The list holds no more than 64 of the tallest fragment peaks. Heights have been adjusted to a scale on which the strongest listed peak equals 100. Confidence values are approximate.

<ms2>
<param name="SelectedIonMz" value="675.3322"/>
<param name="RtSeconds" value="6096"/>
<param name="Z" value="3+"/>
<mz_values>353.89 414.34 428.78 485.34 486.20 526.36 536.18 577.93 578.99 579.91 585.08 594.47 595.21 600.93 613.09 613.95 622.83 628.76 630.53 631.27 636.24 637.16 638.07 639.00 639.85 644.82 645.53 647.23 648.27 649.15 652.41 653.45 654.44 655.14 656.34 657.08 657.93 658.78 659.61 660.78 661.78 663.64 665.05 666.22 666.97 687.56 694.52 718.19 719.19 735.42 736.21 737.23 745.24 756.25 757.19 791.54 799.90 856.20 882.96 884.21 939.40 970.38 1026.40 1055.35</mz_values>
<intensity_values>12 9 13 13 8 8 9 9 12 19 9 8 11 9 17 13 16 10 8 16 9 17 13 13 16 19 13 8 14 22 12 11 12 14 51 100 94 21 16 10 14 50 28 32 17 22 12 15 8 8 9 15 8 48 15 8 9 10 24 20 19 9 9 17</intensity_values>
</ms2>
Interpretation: (cam)-ADNPQC(cam)LLGDFVTEFLK, speculative
Neutral mass: 2022.975 Da
Fragment ions: 485.34 is b8++; 536.18 is y4+; 585.08 is y10++; 637.16 is y5+; 644.82 is b11++; 694.52 is b12++; 745.24 is b13++; 882.96 is b15++; 939.40 is b16++ or y16-H2O++; 1026.40 is b9+

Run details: Enzyme used for proteolysis: trypsin. These are CID spectra. Expect fragment mass errors of up to 0.5 m/z.